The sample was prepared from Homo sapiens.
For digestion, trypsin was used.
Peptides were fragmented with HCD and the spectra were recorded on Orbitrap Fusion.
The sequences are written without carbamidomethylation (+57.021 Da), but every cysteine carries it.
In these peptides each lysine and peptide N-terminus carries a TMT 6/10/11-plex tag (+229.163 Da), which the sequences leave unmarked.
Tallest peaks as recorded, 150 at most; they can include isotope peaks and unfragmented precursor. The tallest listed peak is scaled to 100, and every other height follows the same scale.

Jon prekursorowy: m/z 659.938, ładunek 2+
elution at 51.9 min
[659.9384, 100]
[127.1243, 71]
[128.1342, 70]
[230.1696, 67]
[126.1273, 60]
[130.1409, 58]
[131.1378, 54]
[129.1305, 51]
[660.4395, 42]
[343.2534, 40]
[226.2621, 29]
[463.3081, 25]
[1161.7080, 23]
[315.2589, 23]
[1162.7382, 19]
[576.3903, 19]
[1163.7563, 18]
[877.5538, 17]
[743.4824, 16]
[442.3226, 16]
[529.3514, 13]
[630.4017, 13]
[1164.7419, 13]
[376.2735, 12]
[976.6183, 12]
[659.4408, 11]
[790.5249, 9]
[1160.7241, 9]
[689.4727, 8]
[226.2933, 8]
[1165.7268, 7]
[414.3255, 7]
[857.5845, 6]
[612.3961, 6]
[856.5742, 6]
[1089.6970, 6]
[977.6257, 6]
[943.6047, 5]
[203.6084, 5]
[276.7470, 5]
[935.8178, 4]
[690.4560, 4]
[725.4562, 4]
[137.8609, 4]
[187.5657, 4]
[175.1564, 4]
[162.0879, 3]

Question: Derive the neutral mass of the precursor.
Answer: 1317.861 Da, i.e. (m/z − 1.00728) × 2.

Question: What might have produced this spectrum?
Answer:
* LVSTLISK 0.99

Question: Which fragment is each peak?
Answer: 659.9384 prec²⁺, 127.1243 reporter, 128.1342 reporter, 230.1696 intact tag, 126.1273 reporter, 130.1409 reporter, 131.1378 reporter, 129.1305 reporter, 660.4395 prec²⁺ 13C, 343.2534 b1, 463.3081 y2, 315.2589 a1, 576.3903 y3, 877.5538 y6, 743.4824 b5, 442.3226 b2, 529.3514 b3, 630.4017 b4, 376.2735 y1, 976.6183 y7, 790.5249 y5, 689.4727 y4, 414.3255 a2, 857.5845 b6 13C, 612.3961 b4-H2O, 856.5742 b6, 977.6257 y7 13C, 943.6047 b7

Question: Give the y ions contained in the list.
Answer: y1, y2, y3, y4, y5, y6 and y7.

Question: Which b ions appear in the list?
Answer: b1, b2, b3, b4, b5, b6 and b7.

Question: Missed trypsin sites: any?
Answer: Zero.